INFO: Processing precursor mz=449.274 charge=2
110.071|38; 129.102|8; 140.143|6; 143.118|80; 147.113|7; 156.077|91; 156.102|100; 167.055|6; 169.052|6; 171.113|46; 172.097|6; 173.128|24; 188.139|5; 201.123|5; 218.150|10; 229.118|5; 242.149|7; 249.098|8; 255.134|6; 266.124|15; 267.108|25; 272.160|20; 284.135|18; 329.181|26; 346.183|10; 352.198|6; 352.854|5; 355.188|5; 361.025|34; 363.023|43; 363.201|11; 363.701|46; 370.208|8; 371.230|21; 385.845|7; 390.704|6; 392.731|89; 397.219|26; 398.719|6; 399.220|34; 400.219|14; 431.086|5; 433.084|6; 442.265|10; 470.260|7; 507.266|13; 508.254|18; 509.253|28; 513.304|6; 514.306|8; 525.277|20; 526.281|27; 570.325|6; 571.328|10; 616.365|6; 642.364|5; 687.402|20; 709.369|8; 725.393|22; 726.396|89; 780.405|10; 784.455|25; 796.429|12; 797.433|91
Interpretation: IPAK[Lactyl]TPAK (0.35)
Measured neutral mass: 896.533 Da
Identified fragments: 129.102 = y1-H2O; 147.113 = y1; 201.123 = y2-NH3; 218.150 = y2; 392.731 = y7^2; 399.220 = y4-NH3; 616.365 = y5; 687.402 = y6; 784.455 = y7

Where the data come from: Organism of origin: Frankliniella sp. BIOUG14947-G11. Recorded for this sample: material: whole insect; extract: anti-lactyllysine immunoaffinity enrichment. The sample was digested using trypsin. Acquisition details: instrument Q Exactive HF, fragmentation HCD.